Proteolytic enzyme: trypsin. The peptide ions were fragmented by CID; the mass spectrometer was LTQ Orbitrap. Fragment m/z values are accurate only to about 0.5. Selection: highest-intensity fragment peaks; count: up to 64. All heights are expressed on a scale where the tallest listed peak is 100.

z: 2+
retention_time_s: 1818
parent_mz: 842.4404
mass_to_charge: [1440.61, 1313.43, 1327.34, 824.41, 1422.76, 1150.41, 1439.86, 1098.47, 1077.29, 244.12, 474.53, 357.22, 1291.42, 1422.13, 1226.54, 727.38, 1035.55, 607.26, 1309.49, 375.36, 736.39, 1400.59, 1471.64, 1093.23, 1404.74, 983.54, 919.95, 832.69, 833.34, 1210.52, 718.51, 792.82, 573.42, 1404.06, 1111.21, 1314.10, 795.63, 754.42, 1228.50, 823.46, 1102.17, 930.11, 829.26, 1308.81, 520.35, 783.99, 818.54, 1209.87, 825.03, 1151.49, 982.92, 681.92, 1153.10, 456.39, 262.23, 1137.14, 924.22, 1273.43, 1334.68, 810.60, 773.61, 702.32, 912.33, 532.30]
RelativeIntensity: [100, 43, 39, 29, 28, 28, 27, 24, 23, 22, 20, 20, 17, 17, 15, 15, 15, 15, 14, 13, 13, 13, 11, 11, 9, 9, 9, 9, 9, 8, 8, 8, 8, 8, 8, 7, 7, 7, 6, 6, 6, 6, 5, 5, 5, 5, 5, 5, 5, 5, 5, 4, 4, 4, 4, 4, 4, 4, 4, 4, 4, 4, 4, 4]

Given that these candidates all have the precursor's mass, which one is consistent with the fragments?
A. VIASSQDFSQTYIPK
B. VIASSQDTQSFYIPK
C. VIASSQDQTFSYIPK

Answer: C (VIASSQDQTFSYIPK).

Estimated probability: 0.90
Explained peaks:
y2 244.12
y3 357.22
y4 520.35
y5 607.26
y13-H2O^2+ 727.38
y13^2+ or y6-H2O 736.39
y6 754.42
y14^2+ 792.82
b8 829.26
precursor-H2O^2+ 833.34
b9-H2O 912.33
y8 983.54
y9 1098.47
y10 1226.54
b12-H2O 1309.49
y11 1313.43
y12 1400.59
b13 1440.61
y13 1471.64